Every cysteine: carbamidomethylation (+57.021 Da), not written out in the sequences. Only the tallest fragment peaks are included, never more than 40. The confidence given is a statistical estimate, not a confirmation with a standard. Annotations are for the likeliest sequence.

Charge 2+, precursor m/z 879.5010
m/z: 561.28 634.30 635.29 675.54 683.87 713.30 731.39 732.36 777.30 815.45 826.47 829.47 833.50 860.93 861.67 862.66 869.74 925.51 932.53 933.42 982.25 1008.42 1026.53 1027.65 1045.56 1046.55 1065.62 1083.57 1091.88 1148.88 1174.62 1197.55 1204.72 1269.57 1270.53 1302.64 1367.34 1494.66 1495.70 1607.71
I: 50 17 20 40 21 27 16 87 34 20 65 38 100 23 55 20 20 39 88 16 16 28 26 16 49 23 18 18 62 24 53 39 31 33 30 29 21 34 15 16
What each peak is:
561.28 → y_5
675.54 → y_6 +N
732.36 → y_7 +G
833.50 → y_8 +T
932.53 → y_9 +V
1045.56 → y_10 +I
1174.62 → y_11 +E
1302.64 → y_12 +Q
713.30 → b_6
826.47 → b_7 +I
925.51 → b_8 +V
1026.53 → b_9 +T
1083.57 → b_10 +G
1197.55 → b_11 +N
1494.66 → b_14 +PTV
1607.71 → b_15 +I
815.45 → y_8-H2O
1008.42 → b_9-H2O
1065.62 → b_10-H2O
933.42 → y_9 iso1
1027.65 → b_9 iso1
1046.55 → y_10 iso1
1495.70 → b_14 iso1
Suggested sequence: VDQIQEIVTGNPTVIK[+4.0251] (confident)
Formula: C77H128[2H]4N20O26; Mass error: +0.1 ppm; Bonds covered: 10 of 15; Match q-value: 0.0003; From protein: Ras GTPase-activating-like protein IQGAP1 (IQGAP1, P46940); Organism: Homo sapiens; Measured neutral mass: 1756.987 Da; Order not fixed by the main ion series: V1-I4, P12-V14

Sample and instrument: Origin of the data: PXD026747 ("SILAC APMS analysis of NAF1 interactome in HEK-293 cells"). The specimen is from Homo sapiens. Recorded for this sample: strain: Flp-In T-REx 293; material: cells; time: 3 h induction. Enzyme: trypsin. Spectra were acquired on LTQ Orbitrap Elite. MS2 resolution: low (0.5 m/z tolerance).